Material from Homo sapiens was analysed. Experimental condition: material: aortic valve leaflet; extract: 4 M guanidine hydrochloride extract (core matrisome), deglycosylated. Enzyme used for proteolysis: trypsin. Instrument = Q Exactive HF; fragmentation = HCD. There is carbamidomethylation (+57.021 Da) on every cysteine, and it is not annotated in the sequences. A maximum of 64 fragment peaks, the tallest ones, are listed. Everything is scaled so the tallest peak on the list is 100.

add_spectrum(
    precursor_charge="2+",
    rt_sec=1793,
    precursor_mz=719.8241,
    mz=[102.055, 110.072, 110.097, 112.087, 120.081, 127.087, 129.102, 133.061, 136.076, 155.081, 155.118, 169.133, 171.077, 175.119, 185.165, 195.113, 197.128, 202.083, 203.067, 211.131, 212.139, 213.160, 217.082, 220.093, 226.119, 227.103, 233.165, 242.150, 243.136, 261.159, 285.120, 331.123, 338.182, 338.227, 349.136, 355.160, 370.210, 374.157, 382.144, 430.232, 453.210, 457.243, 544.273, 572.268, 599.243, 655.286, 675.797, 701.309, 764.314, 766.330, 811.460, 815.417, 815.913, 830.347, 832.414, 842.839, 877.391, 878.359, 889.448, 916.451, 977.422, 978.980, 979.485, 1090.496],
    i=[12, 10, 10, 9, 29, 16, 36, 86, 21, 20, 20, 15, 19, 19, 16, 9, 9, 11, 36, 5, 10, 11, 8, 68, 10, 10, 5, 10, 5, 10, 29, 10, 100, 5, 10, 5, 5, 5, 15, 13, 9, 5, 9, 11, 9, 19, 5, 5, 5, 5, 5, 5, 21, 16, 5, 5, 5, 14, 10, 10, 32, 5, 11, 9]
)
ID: VNKDDEEFIESN (confident)
Elemental formula: C60H91N15O26
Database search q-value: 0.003
Interpreted peaks: y1 (133.061), y2 (220.093), y3 (349.136), b4 (457.243), b5 (572.268), b6 (701.309), b7 (830.347), b8 (977.422), b9 (1090.496), y2-H2O (202.083), y2-NH3 (203.067), y3-H2O (331.123), a5 (544.273), imm. E (102.055), imm. F (120.081)